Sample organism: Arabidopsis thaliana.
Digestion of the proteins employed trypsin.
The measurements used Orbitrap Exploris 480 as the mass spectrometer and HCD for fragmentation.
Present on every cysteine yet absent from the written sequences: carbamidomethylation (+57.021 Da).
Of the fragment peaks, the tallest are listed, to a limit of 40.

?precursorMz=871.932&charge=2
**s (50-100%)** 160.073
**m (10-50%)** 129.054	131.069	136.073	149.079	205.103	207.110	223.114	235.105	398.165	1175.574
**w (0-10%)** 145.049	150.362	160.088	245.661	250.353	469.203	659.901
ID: AYYAVEEVKENATQK, good, 90%
PTMs: none
Molecular formula: C77H119N19O27
Calculated mass: 1741.8523 Da
Share of listed intensity explained: 25%
Fragment matches: 136.073 [immonium Y], 207.110 [a2], 235.105 [b2], 398.165 [b3], 469.203 [b4], 1175.574 [y10]